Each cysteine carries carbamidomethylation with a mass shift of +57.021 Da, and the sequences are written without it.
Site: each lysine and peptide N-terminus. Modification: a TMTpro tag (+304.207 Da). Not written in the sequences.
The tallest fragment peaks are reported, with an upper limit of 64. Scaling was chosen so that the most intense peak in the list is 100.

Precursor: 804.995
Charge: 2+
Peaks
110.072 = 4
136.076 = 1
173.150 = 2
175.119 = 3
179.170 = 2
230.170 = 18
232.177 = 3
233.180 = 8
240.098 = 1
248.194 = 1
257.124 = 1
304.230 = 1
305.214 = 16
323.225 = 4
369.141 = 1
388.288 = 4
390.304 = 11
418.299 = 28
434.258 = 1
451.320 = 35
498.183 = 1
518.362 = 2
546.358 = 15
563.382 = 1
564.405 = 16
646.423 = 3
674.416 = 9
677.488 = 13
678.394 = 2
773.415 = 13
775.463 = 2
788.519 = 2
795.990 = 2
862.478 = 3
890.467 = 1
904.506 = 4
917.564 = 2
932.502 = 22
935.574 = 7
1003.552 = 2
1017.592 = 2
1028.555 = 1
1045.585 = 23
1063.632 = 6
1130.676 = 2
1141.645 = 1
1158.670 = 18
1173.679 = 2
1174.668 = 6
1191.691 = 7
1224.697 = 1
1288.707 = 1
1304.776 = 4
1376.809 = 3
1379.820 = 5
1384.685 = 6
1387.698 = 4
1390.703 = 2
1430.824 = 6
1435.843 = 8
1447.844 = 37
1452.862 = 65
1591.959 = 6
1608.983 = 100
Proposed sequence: LQQEELLK
Reliability: high
Alternative assignments: nothing close
PTMs: only the fixed ones | Elemental formula: C60[13C]14H127N13[15N]4O21 | Theoretical neutral mass: 1607.9744 Da | Share of listed intensity explained: 61% | Cleavages seen: 6 of 7 | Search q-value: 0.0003 | Source protein: Kinectin isoform X1 (KTN1, A0A9F2NVD8) | Residues: 469-476 | Protein's organism: Python bivittatus | Observed mass: 1607.975 Da | Residues the ladder does not order: none
Peak labels: 451.320 -> y1+ +K | 564.405 -> y2+ +L | 677.488 -> y3+ +L | 935.574 -> y5+ +EE | 1063.632 -> y6+ +Q | 1191.691 -> y7+ +Q | 418.299 -> b1+ +L | 546.358 -> b2+ +Q | 674.416 -> b3+ +Q | 932.502 -> b5+ +EE | 1045.585 -> b6+ +L | 1158.670 -> b7+ +L | 788.519 -> y4-H2O+ | 917.564 -> y5-H2O+ | 1173.679 -> y7-H2O+ | 1174.668 -> y7-NH3+ | 1028.555 -> b6-NH3+ | 1141.645 -> b7-NH3+ | 390.304 -> a1+ | 518.362 -> a2+ | 646.423 -> a3+ | 904.506 -> a5+ | 1017.592 -> a6+ | 1130.676 -> a7+ | 795.990 -> parent-H2O++ | 1608.983 -> parent+ | 305.214 -> whole tag

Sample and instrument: Taxon: Python bivittatus. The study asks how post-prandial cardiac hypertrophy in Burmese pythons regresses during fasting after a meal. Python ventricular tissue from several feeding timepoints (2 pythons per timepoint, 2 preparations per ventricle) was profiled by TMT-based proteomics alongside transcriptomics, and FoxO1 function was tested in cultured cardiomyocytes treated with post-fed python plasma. Sample conditions: material: heart ventricle tissue; mixed: pooled feeding timepoints (TMT multiplex). For digestion, trypsin was used. Instrument = Q Exactive HF-X. These are deconvoluted peaks, so an ion of higher charge, the precursor included, can appear at its 1+ m/z.